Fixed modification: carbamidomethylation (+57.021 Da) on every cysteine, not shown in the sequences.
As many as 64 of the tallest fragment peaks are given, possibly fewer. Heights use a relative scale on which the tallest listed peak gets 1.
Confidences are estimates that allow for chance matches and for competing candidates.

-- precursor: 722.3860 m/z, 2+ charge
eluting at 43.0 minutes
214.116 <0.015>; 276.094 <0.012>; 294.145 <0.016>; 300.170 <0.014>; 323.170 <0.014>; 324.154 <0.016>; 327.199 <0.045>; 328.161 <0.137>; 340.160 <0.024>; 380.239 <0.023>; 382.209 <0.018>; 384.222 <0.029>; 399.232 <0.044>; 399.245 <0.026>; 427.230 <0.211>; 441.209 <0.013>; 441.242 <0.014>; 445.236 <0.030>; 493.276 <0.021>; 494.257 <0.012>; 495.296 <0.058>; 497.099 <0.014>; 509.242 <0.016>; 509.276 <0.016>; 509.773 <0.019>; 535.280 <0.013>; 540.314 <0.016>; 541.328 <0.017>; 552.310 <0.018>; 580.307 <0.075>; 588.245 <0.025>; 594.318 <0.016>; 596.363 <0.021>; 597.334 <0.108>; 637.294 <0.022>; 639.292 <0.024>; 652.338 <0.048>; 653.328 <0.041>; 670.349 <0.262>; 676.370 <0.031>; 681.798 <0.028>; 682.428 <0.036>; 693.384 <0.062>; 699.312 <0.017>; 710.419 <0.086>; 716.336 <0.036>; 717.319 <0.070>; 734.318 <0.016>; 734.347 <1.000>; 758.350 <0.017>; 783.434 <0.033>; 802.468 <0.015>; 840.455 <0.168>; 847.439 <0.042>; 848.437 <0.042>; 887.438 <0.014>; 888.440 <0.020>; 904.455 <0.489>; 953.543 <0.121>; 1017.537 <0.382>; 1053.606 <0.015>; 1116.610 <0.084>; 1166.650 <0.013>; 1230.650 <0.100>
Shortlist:
  NVNVIGIPQNTM(+15.99)K	99%
Precursor error: +1.6 ppm; Cleavages seen: 9 of 12; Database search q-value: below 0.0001; Source protein: Complement factor H (cfhl5, A0ABM3CBB4); Neutral mass: 1442.757 Da; Residues the ladder does not order: N1-V2, N10-T11, M12-K13
Explained peaks:
214.116,b2
294.145,y2
300.170,a3
328.161,b3
340.160,int PQN
384.222,int NVIG
399.232,a4
427.230,b4
441.209,int PQNT
509.242,y4
509.276,y9²⁺
509.773,y9²⁺+i
540.314,b5
580.307,b6-NH3
588.245,int PQNTM(+15.99)
597.334,b6
637.294,y5
670.349,y6-CH4SO
682.428,a7
693.384,b7-NH3
710.419,b7
716.336,y6-H2O
717.319,y6-NH3
734.347,y6
783.434,y7-CH4SO
840.455,y8-CH4SO
847.439,y7
848.437,y7+i
887.438,y8-NH3
904.455,y8
953.543,y9-CH4SO
1017.537,y9
1116.610,y10
1166.650,y11-CH4SO
1230.650,y11

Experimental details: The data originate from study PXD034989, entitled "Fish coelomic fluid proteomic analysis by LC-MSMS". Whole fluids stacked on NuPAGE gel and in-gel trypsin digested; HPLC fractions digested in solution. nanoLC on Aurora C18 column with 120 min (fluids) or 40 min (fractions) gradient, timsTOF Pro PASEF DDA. Proteolysis: trypsin. Data were collected on timsTOF Pro.